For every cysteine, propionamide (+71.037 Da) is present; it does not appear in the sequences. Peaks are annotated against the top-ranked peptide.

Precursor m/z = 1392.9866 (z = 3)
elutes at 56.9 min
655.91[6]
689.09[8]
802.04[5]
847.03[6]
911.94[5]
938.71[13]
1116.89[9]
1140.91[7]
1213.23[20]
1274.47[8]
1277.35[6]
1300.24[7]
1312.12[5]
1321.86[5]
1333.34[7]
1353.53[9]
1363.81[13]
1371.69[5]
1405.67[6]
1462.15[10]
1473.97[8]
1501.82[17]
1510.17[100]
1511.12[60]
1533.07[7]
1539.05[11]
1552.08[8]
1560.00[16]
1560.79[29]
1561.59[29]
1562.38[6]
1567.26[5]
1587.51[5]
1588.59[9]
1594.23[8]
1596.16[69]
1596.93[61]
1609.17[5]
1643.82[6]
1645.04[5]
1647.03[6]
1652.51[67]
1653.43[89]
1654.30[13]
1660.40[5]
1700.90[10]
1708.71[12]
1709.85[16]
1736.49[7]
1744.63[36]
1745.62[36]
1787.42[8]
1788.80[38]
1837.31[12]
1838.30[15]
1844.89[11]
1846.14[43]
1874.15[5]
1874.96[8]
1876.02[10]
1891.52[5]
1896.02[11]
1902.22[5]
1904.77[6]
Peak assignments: 689.09 [y6], 938.71 [y16(2+)], 1213.23 [y21(2+)], 1277.35 [y22(2+)], 1405.67 [y12], 1462.15 [y25(2+)], 1473.97 [b26(2+)], 1501.82 [y26-18(2+)], 1653.43 [y29(2+)], 1700.90 [y30-18(2+)], 1709.85 [y30(2+)], 1744.63 [b31(2+)], 1788.80 [y32(2+)], 1838.30 [b33(2+)], 1846.14 [y33(2+)], 1876.02 [y16]
Rank 1: ACLQNSAIIATPEQLQAAYEDGFHQ(+0.98)CDAGWLADQTVR, moderate
Precursor neutral mass: 4175.938 Da

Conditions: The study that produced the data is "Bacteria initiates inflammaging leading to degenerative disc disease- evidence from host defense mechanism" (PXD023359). Sample from Homo sapiens. The sample: clinical group: normal disc. Proteins were proteolysed with trypsin. Note that the data were acquired on LTQ Orbitrap Velos with CID fragmentation. Fragment masses are of low resolution, good to about 0.5 m/z.